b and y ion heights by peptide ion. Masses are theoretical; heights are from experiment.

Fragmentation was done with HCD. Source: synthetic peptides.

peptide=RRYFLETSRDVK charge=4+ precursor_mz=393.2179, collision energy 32
147.113 190 [y1] | 157.108 30 [b2^2] | 238.640 10 [b3^2] | 246.181 150 [y2] | 312.174 60 [b4^2] |
368.716 60 [b5^2] | 403.888 140 [b9^3] | 433.238 110 [b6^2] | 442.230 999 [b10^3] | 475.253 60 [b11^3] |
483.761 30 [b7^2] | 527.277 40 [b8^2] | 604.341 20 [y5] | 705.389 30 [y6] | 834.432 20 [y7]

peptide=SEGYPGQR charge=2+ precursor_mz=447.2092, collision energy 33
217.082 450 [b2] | 229.130 20 [y4^2] | 274.103 50 [b3] | 310.661 380 [y5^2] | 339.172 80 [y6^2] |
360.199 20 [y3] | 457.252 40 [y4] | 620.315 340 [y5] | 677.337 999 [y6] | 806.379 40 [y7]

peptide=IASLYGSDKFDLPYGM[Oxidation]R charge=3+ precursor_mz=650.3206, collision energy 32
175.119 170 [y1] | 185.128 729 [b2] | 272.160 480 [b3] | 320.150 390 [y5^2] | 322.154 40 [y2] |
379.176 160 [y3] | 542.239 190 [y4] | 571.787 70 [y9^2] | 629.300 30 [y10^2] | 639.292 999 [y5] |
672.816 60 [y11^2] | 701.327 380 [y12^2] | 752.376 340 [y6] | 782.859 599 [y13^2] | 807.388 90 [b8] |
839.401 130 [y14^2] | 867.403 210 [y7] | 882.917 519 [y15^2] | 887.921 40 [b16^2] | 918.435 270 [y16^2] |
1014.471 340 [y8] | 1142.566 60 [y9] | 1197.579 170 [b11] | 1401.647 40 [y12]

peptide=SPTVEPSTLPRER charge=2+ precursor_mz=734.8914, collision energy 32
175.119 280 [y1] | 185.092 140 [b2] | 286.140 200 [b3] | 304.162 20 [y2] | 385.208 160 [b4] |
478.270 939 [y8^2] | 514.251 400 [b5] | 542.791 140 [y9^2] | 557.315 130 [y4] | 592.325 120 [y10^2] |
642.849 210 [y11^2] | 670.399 100 [y5] | 691.375 200 [y12^2] | 771.447 20 [y6] | 858.479 60 [y7] |
955.532 999 [y8] | 1084.575 240 [y9] | 1183.643 80 [y10] | 1284.691 20 [y11] | 1294.664 140 [b12]